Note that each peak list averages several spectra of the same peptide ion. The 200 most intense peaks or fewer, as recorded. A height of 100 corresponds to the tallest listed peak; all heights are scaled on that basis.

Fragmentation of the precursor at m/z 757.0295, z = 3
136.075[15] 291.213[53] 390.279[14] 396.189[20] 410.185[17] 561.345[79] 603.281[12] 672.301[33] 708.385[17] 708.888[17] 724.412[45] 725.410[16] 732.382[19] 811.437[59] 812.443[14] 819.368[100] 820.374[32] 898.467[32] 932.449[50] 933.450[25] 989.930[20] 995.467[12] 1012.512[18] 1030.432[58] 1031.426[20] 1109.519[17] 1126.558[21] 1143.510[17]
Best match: [+144.1021]-TENNS[+79.9663]FLLNNSSYGNVK[+144.1021]
Probability correct: 95%
Also possible: n/a
PTMs: an iTRAQ 4-plex tag on the N-terminus, phosphorylation on S5 and an iTRAQ 4-plex tag on K17 | Monoisotopic mass: 2268.0667 Da | Matched intensity: 86%
Assigned peaks: 819.368 (b6-H3PO4); 561.345 (y4); 811.437 (y6); 1030.432 (b7); 291.213 (y1); 932.449 (b7-H3PO4); 724.412 (y5); 672.301 (b5-H3PO4); 898.467 (y7); 820.374 (b6-H3PO4 isotope); 933.450 (b7-H3PO4 isotope); 1126.558 (y9); 1031.426 (b7 isotope); 1012.512 (y8); 1109.519 (y9-NH3); 1143.510 (b8); 725.410 (y5 isotope); 136.075 (Imm-Y); 390.279 (y2); 812.443 (y6 isotope); 603.281 (b4)

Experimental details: Species: Plasmodium falciparum. For these spectra the fragmentation method was HCD.